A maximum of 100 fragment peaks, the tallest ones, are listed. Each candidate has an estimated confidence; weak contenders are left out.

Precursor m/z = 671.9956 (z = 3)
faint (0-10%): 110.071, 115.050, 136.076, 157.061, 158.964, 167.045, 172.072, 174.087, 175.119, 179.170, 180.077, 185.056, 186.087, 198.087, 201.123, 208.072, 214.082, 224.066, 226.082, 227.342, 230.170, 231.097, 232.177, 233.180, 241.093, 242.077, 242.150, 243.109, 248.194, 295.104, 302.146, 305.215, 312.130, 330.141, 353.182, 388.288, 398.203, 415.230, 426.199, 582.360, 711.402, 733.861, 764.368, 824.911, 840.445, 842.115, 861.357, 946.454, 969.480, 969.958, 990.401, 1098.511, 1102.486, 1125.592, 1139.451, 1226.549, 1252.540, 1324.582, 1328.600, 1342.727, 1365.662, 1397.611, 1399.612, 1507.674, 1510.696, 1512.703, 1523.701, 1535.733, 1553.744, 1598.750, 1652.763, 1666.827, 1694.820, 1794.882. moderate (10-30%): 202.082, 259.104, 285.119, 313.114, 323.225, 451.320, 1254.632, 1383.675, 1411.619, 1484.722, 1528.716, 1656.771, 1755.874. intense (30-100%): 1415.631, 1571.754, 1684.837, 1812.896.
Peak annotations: y1 +K[TMTpro] = 451.320; y2 +M = 582.360; y3 +E = 711.402; y4 +E = 840.445; y5 +E = 969.480; y6 +R = 1125.592; y7 +E = 1254.632; y8 +E = 1383.675; y9 +T = 1484.722; y10 +S = 1571.754; y11 +L = 1684.837; y12 +A = 1755.874; y13 +G = 1812.896; b2 +SN = 202.082; b3 +G = 259.104; b4 +A = 330.141; y8-H2O = 1365.662; y9-H2O 2+ = 733.861; y10-H2O = 1553.744; y11-H2O = 1666.827; y13-H2O = 1794.882; b2-NH3 = 185.056; b3-H2O = 241.093; b3-NH3 = 242.077; b4-H2O = 312.130; b4-NH3 = 313.114; b5-NH3 = 426.199; a2 = 174.087; a4 = 302.146; int(NG) = 172.072; int(LS) = 201.123; int(TE) = 231.097; int(GAL) = 242.150; int(NGA) = 243.109; intact tag = 305.215
Interpretation: SNGALSTEEREEEMK[TMTpro] [confident, 99%]
Modified residues: a TMTpro tag on K15 | Molecular formula: C75[13C]7H137N21[15N]2O33S | Calculated monoisotopic mass: 2012.9645 Da | Precursor error: +0.2 ppm | Bonds covered: 13 of 14 | Source protein: ELKS/Rab6-interacting/CAST family member 1 (Erc1, Q811U3) | Residues: 410-424 | Species: Rattus norvegicus | Observed mass: 2012.965 Da | Residues whose order the peaks leave open: S1-N2

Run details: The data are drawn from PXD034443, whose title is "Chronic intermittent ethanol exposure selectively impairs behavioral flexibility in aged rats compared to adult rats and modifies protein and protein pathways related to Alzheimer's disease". Sampled organism(s): Rattus norvegicus. Sample details: material: hippocampus; time: young adult (8 weeks old at start); tmt mix: ethanol gavage and water gavage rats; fraction: 22. Enzyme: trypsin. MS/MS acquired on Q Exactive HF.